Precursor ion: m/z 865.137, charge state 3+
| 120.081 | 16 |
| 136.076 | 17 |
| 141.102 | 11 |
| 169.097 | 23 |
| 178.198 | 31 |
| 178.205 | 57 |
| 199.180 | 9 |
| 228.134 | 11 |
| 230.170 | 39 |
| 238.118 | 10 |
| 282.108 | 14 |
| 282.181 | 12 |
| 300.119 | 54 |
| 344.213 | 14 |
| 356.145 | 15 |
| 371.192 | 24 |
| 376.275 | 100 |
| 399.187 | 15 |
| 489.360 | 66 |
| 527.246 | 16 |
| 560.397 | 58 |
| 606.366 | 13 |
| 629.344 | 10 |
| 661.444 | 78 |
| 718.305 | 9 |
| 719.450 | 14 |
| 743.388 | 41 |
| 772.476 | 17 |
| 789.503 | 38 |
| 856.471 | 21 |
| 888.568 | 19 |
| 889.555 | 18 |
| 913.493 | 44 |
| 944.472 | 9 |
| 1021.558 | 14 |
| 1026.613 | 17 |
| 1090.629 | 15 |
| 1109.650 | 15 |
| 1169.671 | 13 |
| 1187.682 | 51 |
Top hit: LLSSAFDEVYPALPSDVQTAIK(tmt)
Confidence: 90%
Lower-ranked matches: none in contention
Elemental formula: C116[13C]4H190N25[15N]O37 | Calculated monoisotopic mass: 2592.3890 Da | Intensity explained: 66% | Bonds covered: 8 of 21 | Order not fixed by the main ion series: L1-L13, S15-D16
Fragment assignments:
| 120.081 | 16 | = imm(F)
| 136.076 | 17 | = imm(Y)
| 141.102 | 11 | = PA-CO internal
| 169.097 | 23 | = PA internal
| 178.198 | 31 | = ?
| 178.205 | 57 | = ?
| 199.180 | 9 | = a2+
| 228.134 | 11 | = VQ internal
| 230.170 | 39 | = tag ion
| 238.118 | 10 | = ?
| 282.108 | 14 | = PSD-H2O internal
| 282.181 | 12 | = PAL internal
| 300.119 | 54 | = PSD internal
| 344.213 | 14 | = ?
| 356.145 | 15 | = ?
| 371.192 | 24 | = ?
| 376.275 | 100 | = y1+
| 399.187 | 15 | = PSDV internal
| 489.360 | 66 | = y2+
| 527.246 | 16 | = PSDVQ internal
| 560.397 | 58 | = y3+
| 606.366 | 13 | = ?
| 629.344 | 10 | = ?
| 661.444 | 78 | = y4+
| 718.305 | 9 | = ?
| 719.450 | 14 | = ?
| 743.388 | 41 | = ?
| 772.476 | 17 | = y5-NH3+
| 789.503 | 38 | = y5+
| 856.471 | 21 | = ?
| 888.568 | 19 | = y6+
| 889.555 | 18 | = ?
| 913.493 | 44 | = ?
| 944.472 | 9 | = b9-H2O+
| 1021.558 | 14 | = ?
| 1026.613 | 17 | = ?
| 1090.629 | 15 | = y8+
| 1109.650 | 15 | = ?
| 1169.671 | 13 | = y9-H2O+
| 1187.682 | 51 | = y9+

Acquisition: Derived from Mus musculus. Conditions of this sample: run type: fraction series; material: liver; genotype: Hlcs floxed; time: 24 h fasted; tmt mix: eGFP-injected control and iCre-injected Hlcs liver knockout; fraction: 3. Protein digestion was performed with trypsin. Mass spectrometer Orbitrap Fusion Lumos, fragmentation HCD.